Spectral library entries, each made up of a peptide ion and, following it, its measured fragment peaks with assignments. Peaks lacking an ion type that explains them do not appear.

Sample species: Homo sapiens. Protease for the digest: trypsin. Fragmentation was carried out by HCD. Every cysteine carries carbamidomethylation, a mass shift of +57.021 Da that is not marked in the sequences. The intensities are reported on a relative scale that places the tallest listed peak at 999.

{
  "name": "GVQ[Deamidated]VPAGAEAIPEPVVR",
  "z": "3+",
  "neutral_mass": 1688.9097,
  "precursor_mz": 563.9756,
  "data": {"129.102": [168, "a2"], "157.097": [153, "b2"], "175.118": [58, "y1"], "199.108": [69, "int PE-28"], "201.123": [32, "int VQ[Deamidated]-28"], "226.119": [37, "int PAG"], "227.102": [91, "int PE"], "229.118": [27, "int VQ[Deamidated]"], "286.139": [143, "b3"], "297.155": [49, "int PAGA"], "348.705": [115, "y6^2"], "385.207": [48, "b4"], "426.197": [125, "int PAGAE"], "453.281": [29, "y4-17"], "470.308": [322, "y4"], "497.235": [162, "int PAGAEA"], "582.318": [31, "y5-17"], "599.348": [34, "y5"], "610.316": [85, "b7"], "653.359": [45, "y13^2"], "696.402": [999, "y6"], "1009.565": [30, "y9"], "1137.618": [33, "y11"]}
}
Confidence in the match: 99%

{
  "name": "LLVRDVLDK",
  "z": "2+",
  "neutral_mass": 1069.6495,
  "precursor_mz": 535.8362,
  "data": {"129.104": [329, "y1-18"], "130.088": [367, "y1-17"], "147.114": [544, "y1"], "199.183": [308, "a2"], "227.177": [179, "b2"], "244.132": [121, "y2-18"], "262.142": [634, "y2"], "375.228": [112, "y3"], "474.296": [194, "y4"], "479.296": [90, "y8^2"], "526.829": [142, "precursor-18^2"], "597.378": [446, "b5"], "668.453": [121, "a6"], "696.447": [353, "b6"], "745.425": [116, "y6"], "781.537": [239, "a7"], "809.533": [633, "b7"], "827.478": [80, "y7-17"], "844.497": [258, "y7"], "924.560": [999, "b8"]}
}
Confidence in the match: 99%

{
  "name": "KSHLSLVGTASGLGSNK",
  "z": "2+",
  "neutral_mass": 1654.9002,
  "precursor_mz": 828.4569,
  "data": {"110.072": [79, "immonium H"], "129.102": [205, "y1-18"], "223.156": [59, "int HL-28"], "225.098": [109, "int SH"], "251.149": [211, "int HL"], "261.154": [171, "y2"], "338.182": [242, "int SHL"], "353.190": [172, "b3"], "405.209": [290, "y4"], "448.267": [74, "b4-18"], "466.279": [368, "b4"], "553.307": [90, "b5"], "575.319": [181, "y6"], "648.381": [60, "b6-18"], "662.345": [81, "y7"], "666.394": [314, "b6"], "720.892": [422, "y15^2"], "733.382": [172, "y8"], "755.902": [175, "y16-17^2"], "764.409": [316, "y16^2"], "765.462": [600, "b7"], "819.453": [543, "precursor-18^2"], "819.947": [731, "precursor-17^2"], "834.427": [197, "y9"], "874.437": [71, "y10-17"], "891.455": [999, "y10"], "923.529": [93, "b9"], "990.522": [528, "y11"], "1103.610": [225, "y12"], "1190.633": [774, "y13"], "1251.698": [115, "b13"], "1303.714": [281, "y14"], "1527.831": [72, "y16"]}
}
Confidence in the match: 99%